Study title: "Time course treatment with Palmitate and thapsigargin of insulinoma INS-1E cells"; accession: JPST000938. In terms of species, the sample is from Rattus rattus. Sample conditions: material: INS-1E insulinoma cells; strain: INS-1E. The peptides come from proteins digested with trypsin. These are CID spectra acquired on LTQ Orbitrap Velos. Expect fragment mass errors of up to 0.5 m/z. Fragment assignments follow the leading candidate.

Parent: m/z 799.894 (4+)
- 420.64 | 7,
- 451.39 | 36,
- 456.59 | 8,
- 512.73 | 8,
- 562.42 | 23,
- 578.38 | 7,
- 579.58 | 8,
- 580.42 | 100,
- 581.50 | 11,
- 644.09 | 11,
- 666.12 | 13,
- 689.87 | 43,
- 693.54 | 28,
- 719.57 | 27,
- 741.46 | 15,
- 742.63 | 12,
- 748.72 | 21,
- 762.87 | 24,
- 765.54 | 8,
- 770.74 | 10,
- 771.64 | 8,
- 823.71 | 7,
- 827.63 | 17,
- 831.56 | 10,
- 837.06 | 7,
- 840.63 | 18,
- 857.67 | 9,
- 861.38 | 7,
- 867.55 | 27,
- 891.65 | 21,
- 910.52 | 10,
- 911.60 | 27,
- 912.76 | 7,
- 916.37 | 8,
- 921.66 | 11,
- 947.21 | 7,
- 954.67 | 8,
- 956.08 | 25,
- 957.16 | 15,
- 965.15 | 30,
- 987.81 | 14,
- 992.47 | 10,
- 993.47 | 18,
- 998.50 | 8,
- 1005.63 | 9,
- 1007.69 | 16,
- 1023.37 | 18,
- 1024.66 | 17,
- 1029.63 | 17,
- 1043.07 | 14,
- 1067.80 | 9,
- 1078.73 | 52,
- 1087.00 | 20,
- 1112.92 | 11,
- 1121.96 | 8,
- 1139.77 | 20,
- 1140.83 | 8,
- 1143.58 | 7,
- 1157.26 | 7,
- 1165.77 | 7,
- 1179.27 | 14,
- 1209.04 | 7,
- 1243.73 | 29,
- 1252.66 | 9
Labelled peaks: 451.39 y1, 562.42 y2-H2O, 578.38 b2, 580.42 y2, 581.50 y2 13C, 693.54 y3, 741.46 b3, 827.63 y13²⁺, 840.63 b4, 867.55 y5, 891.65 y14²⁺, 911.60 b5, 912.76 b5 13C, 921.66 b12²⁺, 947.21 y15-H2O²⁺, 954.67 y6, 956.08 y15²⁺, 998.50 b14-H2O²⁺, 1007.69 b14²⁺, 1024.66 b6, 1029.63 y16²⁺, 1043.07 b15²⁺, 1078.73 b16²⁺, 1087.00 y17²⁺, 1139.77 b7, 1140.83 b7 13C, 1143.58 y18²⁺, 1179.27 y19²⁺, 1209.04 b19²⁺, 1243.73 b20-H2O²⁺, 1252.66 b20²⁺
Proposed peptides:
#1 (+304.21)-LC(+57.02)YVALDFEQEM(+15.99)ATAASSSSLEK(+304.21) plus a sodium ion in place of a proton (+21.982 Da), site not determined, 90%